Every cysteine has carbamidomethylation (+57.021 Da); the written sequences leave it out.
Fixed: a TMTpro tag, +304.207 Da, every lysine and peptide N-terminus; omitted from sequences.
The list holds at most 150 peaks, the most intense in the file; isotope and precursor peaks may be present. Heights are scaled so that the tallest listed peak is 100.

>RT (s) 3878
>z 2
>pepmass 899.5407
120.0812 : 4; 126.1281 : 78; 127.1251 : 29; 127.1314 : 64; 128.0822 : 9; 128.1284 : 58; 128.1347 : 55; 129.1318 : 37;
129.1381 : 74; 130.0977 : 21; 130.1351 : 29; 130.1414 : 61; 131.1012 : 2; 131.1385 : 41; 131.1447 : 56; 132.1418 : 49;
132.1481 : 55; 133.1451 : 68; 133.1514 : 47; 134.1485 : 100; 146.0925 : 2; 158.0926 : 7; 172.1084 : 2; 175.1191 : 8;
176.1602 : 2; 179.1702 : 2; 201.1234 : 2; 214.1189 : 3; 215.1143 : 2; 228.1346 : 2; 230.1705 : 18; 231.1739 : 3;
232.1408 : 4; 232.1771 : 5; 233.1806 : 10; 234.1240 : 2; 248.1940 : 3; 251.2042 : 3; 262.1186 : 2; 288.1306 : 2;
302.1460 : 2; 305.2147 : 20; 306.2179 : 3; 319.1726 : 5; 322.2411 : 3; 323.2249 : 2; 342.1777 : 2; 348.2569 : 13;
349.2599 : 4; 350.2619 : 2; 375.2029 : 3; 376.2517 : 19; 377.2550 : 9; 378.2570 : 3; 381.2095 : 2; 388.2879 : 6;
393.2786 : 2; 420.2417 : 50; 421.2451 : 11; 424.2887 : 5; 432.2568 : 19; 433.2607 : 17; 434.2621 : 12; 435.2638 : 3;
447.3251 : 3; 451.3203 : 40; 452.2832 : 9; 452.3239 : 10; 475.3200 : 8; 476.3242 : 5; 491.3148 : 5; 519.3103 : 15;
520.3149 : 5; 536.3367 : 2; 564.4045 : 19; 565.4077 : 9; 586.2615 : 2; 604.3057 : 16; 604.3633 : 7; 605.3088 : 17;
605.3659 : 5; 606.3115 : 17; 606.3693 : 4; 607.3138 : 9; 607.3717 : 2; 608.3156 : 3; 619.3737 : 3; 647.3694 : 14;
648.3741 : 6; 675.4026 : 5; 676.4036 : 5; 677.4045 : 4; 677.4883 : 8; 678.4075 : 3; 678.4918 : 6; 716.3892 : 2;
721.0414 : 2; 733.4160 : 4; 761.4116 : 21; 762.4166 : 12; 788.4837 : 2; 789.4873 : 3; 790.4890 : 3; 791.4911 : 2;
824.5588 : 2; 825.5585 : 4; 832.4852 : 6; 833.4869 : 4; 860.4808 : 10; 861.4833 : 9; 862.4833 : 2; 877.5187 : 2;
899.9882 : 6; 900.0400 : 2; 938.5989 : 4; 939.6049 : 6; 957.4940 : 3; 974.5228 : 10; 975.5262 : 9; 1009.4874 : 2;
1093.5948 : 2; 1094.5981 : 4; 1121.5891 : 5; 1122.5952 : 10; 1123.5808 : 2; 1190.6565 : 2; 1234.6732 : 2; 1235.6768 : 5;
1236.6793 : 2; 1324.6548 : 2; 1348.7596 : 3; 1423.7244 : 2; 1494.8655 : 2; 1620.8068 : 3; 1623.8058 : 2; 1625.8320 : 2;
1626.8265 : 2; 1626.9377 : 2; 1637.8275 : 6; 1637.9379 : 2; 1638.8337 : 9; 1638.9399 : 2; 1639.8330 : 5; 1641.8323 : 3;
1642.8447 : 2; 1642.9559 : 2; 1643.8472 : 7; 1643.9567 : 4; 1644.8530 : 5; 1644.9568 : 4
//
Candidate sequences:
* DVQNVNFLLK - 99%
Formula: C70[13C]14H138N16[15N]4O22; Calculated monoisotopic mass: 1797.0646 Da; Share of listed intensity explained: 71%; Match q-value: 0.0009; Source protein: Kinectin 1 (Ktn1, A0A8I6A4W2); Protein positions: 641-650; Organism: Rattus norvegicus; Residues whose order the peaks leave open: none
Peak labels: 120.0812 = Imm-F | 126.1281 = reporter ion | 127.1251 = reporter ion | 127.1314 = reporter ion | 128.1284 = reporter ion | 128.1347 = reporter ion | 129.1318 = reporter ion | 129.1381 = reporter ion | 130.1351 = reporter ion | 130.1414 = reporter ion | 131.1385 = reporter ion | 131.1447 = reporter ion | 132.1418 = reporter ion | 132.1481 = reporter ion | 133.1451 = reporter ion | 133.1514 = reporter ion | 134.1485 = reporter ion | 305.2147 = intact tag | 306.2179 = intact tag 13C | 342.1777 = internal-VQN | 375.2029 = internal-NFL | 420.2417 = b(1)+ | 421.2451 = b(1)+ 13C | 451.3203 = y(1)+ | 452.3239 = y(1)+ 13C | 491.3148 = a(2)+ | 519.3103 = b(2)+ | 520.3149 = b(2)+ 13C | 564.4045 = y(2)+ | 565.4077 = y(2)+ 13C | 619.3737 = a(3)+ | 647.3694 = b(3)+ | 648.3741 = b(3)+ 13C | 677.4883 = y(3)+ | 678.4918 = y(3)+ 13C | 733.4160 = a(4)+ | 761.4116 = b(4)+ | 762.4166 = b(4)+ 13C | 824.5588 = y(4)+ | 832.4852 = a(5)+ | 833.4869 = a(5)+ 13C | 860.4808 = b(5)+ | 861.4833 = b(5)+ 13C | 862.4833 = b(5)+ 13C2 | 938.5989 = y(5)+ | 957.4940 = b(6)-NH3+ | 974.5228 = b(6)+ | 975.5262 = b(6)+ 13C | 1093.5948 = a(7)+ | 1121.5891 = b(7)+ | 1234.6732 = b(8)+

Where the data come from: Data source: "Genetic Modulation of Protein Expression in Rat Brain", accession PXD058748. organism=Rattus norvegicus. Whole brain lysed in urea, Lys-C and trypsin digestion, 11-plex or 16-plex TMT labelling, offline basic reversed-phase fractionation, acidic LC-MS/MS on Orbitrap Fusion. Experimental condition: material: whole brain. Protein cleavage by trypsin. Acquired on Orbitrap Fusion with HCD.